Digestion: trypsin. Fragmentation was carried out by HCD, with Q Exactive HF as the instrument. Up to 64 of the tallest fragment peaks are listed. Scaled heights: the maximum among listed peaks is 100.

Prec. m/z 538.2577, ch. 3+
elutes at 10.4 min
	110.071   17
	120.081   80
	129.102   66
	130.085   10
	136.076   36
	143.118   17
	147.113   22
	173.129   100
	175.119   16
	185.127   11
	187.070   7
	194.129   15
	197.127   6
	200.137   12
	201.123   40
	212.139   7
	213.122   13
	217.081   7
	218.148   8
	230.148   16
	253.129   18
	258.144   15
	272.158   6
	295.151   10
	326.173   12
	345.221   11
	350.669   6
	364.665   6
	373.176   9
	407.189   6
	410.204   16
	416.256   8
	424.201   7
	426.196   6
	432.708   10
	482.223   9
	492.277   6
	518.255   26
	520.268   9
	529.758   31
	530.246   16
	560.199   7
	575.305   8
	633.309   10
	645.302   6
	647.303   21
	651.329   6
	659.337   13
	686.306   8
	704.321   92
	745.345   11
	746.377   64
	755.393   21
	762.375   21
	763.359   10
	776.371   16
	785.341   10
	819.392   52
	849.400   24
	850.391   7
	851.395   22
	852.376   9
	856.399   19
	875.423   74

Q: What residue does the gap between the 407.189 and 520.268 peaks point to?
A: They sit 113.079 apart, and that matches leucine or isoleucine (L/I) (residue mass 113.084).

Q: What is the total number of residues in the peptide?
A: A total of 14 residues.

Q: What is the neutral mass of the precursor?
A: Using (m/z − 1.00728) × 3, the mass is 1611.751 Da.

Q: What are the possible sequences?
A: YKDINQFGEGDQAK
Probability: 99%
Next best: none

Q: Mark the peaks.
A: y1 = 147.11 | y2 = 218.15 | y5 = 518.26 | y6 = 647.30 | y7 = 704.32 | y8 = 851.40 | y8++ = 426.20 | b3 = 407.19 | b4 = 520.27 | b6 = 762.38 | y1-H2O = 129.10 | y1-NH3 = 130.09 | y2-H2O = 200.14 | y2-NH3 = 201.12 | y7-H2O = 686.31 | b6-NH3 = 745.35 | b6-NH3++ = 373.18 | a4 = 492.28 | immonium F = 120.08 | immonium Y = 136.08